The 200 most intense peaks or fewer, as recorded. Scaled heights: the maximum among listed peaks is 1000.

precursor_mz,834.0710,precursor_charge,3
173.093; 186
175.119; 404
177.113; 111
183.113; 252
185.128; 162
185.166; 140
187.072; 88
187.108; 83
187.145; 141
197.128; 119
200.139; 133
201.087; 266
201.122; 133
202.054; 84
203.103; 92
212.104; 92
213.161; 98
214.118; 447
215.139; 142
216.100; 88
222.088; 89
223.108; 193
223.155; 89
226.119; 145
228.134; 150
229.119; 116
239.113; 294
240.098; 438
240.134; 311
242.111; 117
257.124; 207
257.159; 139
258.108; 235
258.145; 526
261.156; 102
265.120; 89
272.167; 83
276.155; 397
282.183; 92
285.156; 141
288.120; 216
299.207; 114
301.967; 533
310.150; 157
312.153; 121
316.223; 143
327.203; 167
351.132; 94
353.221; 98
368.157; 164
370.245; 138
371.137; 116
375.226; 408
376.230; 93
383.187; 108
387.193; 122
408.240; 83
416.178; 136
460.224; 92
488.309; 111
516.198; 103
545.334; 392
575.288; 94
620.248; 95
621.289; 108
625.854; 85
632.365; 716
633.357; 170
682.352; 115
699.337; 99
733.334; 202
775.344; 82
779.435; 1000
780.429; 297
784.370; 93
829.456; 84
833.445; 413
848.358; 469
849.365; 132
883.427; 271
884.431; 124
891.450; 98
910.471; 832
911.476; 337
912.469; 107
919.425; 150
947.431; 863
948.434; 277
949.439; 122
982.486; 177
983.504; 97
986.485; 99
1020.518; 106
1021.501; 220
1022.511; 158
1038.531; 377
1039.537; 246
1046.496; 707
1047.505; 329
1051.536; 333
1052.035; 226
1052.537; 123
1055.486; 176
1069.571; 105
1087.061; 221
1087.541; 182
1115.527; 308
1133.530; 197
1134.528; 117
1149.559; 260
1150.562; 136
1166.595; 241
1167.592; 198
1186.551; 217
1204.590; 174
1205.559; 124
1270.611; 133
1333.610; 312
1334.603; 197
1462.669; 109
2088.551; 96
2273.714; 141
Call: AM(ox)TYHLDVVSAEQQMFSGLVEK at M+1
Est. probability: 90%
Alternatives: none found
Modified residues: oxidation on M2
Molecular formula: C109H171N27O36S2
Bonds covered: 16 of 21
Neutral mass: 2499.191 Da (M+1 peak)
Residues the ladder does not order: A1-H5, E21-K22
Explained peaks: 173.093 [int AE-CO] | 185.166 [int LV-CO] | 187.108 [int VS] | 201.087 [int AE] | 201.122 [int LD-CO] | 213.161 [int LV] | 229.119 [int LD] | 240.098 [int EQ-H2O] | 257.124 [int QQ] | 258.108 [int EQ] | 258.145 [y2-H2O] | 265.120 [int TY] | 276.155 [y2] | 288.120 [int SAE] | 375.226 [y3] | 376.230 [y3 isotope] | 416.178 [int SAEQ] | 488.309 [y4] | 545.334 [y5] | 575.288 [y10-NH3 2+] | 620.248 [b5] | 632.365 [y6] | 733.334 [b6] | 779.435 [y7] | 848.358 [b7] | 849.365 [b7 isotope] | 883.427 [b8-CH4SO] | 884.431 [b8-CH4SO isotope] | 910.471 [y8] | 911.476 [y8 isotope] | 947.431 [b8] | 948.434 [b8 isotope] | 949.439 [b8 2nd isotope] | 1020.518 [y9-H2O] | 1021.501 [y9-NH3] | 1022.511 [y9-NH3 isotope] | 1038.531 [y9] | 1039.537 [y9 isotope] | 1046.496 [b9] | 1047.505 [b9 isotope] | 1115.527 [b10-H2O] | 1133.530 [b10] | 1134.528 [b10 isotope] | 1149.559 [y10-NH3] | 1150.562 [y10-NH3 isotope] | 1166.595 [y10] | 1167.592 [y10 isotope] | 1186.551 [b11-H2O] | 1204.590 [b11] | 1205.559 [y21-H2O 2+] | 1333.610 [b12] | 1334.603 [b12 isotope]

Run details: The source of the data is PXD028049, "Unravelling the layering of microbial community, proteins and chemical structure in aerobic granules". The sample: organism: microbial community (aerobic granular sludge); extract: cation exchange resin layer extraction, protein. Enzyme: trypsin. Measured on Q Exactive HF.